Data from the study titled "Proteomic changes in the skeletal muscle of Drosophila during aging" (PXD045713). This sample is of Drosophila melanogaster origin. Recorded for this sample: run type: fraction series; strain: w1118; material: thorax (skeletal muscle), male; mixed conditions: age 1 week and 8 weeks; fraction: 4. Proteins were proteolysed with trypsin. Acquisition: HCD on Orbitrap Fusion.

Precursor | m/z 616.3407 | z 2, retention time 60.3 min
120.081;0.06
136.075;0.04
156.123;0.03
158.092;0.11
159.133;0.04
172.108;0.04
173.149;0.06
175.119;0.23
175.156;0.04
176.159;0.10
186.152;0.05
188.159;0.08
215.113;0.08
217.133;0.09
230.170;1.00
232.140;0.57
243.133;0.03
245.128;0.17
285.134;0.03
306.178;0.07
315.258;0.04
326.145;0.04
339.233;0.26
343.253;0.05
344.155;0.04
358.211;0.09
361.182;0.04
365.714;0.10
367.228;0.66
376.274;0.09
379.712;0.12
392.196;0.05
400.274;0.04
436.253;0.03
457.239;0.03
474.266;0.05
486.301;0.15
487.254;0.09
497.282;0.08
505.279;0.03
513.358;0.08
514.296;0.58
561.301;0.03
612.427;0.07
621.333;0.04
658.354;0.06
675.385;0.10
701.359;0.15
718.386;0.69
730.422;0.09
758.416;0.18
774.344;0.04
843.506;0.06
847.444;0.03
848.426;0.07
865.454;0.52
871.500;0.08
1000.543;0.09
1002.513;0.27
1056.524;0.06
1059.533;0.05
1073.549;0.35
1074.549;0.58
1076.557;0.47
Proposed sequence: [TMT6plex]-HFPFLEGR 99%
Modified residues: a TMT 6/10/11-plex tag on the N-terminus | Theoretical neutral mass: 1230.6712 Da | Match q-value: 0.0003 | Protein: Protein ROP (Rop, Q07327) | Residues: 506-513 | Taxon: Drosophila melanogaster | Precursor neutral mass: 1230.667 Da | Order not shown by the fragments: none
Peak identities: tag ion 230.170, y6 718.386, b1 367.228, b2 514.296, y2 232.140, y7 865.454, a1 339.233, y1 175.119, b4 758.416, int FP 245.128, a2 486.301, y6-NH3 701.359, b4^2 379.712, y1-NH3 158.092, int PFL 358.211, int PFLE 487.254, b6 1000.543, int FP-CO 217.133, a4 730.422, b5 871.500, y2-NH3 215.113, y7-NH3 848.426, immonium F 120.081, a5 843.506, y4 474.266, int FPF 392.196, y5 621.333, y3 361.182, y3-NH3 344.155, y4-NH3 457.239, int LE 243.133, b5^2 436.253, int FPFL 505.279, y7-H2O 847.444